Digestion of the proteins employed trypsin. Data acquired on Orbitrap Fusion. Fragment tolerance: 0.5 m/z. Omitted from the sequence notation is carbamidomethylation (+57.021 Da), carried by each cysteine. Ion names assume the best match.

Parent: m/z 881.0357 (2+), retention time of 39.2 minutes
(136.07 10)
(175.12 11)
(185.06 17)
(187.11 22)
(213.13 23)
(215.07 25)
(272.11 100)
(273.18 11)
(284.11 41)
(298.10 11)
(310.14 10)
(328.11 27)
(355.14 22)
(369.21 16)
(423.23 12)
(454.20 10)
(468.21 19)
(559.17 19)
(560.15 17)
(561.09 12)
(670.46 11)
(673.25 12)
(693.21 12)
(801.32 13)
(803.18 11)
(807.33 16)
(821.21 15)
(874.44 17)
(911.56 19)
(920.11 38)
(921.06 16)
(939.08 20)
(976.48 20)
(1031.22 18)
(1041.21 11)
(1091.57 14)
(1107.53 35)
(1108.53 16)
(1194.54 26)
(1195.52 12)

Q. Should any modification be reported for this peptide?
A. No reportable modification.

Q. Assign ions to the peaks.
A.
175.12	y1
185.06	a2
213.13	b2
272.11	y2
284.11	b3
369.21	a4
468.21	b5
1091.57	b11
1107.53	y10
1108.53	y10 isotope
1194.54	y11
1195.52	y11 isotope

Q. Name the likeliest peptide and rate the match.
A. VLALAVSPLNLLGIDPR
Estimated probability: 99%
Other possibilities: nothing close

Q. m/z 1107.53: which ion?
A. The peak at m/z 1107.53 is assigned to y10, which represents the last 10 residues (PLNLLGIDPR), charge 1+.

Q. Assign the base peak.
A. It is y2 at m/z 272.11: the last 2 residues (PR), charge 1+.